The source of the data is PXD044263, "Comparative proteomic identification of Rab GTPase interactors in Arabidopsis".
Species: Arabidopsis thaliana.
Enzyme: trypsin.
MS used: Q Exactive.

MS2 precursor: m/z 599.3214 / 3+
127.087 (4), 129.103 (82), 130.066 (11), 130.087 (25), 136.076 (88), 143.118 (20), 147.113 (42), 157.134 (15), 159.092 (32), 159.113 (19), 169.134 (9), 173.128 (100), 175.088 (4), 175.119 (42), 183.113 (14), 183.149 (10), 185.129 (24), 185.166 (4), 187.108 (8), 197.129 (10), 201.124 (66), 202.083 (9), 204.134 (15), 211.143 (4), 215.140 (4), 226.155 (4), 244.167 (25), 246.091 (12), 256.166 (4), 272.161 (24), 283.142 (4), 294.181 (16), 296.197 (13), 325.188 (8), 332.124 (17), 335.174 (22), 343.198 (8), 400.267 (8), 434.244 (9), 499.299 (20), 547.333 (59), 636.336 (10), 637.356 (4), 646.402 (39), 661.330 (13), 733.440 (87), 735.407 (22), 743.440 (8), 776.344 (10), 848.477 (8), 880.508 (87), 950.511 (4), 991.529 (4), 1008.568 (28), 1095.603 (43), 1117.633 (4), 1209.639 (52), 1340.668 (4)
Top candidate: LSLAAMNSQFSVFRPK [99%]
Modifications: none; Matched intensity: 68%; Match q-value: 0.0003; Order not fixed by the main ion series: L1-S2, L3-A5
Marked peaks: 147.113 = y1; 244.167 = y2; 400.267 = y3; 547.333 = y4; 646.402 = y5; 733.440 = y6; 880.508 = y7; 1008.568 = y8; 1095.603 = y9; 1209.639 = y10; 1340.668 = y11; 201.124 = b2; 129.103 = y1-H2O; 130.087 = y1-NH3; 226.155 = y2-H2O; 991.529 = y8-NH3; 183.113 = b2-H2O; 296.197 = b3-H2O; 173.128 = a2; 157.134 = internal LA-CO; 159.113 = internal SV-CO; 185.129 = internal LA; 187.108 = internal SV; 202.083 = internal NS; 246.091 = internal MN; 256.166 = internal LAA; 272.161 = internal SLA; 343.198 = internal SLAA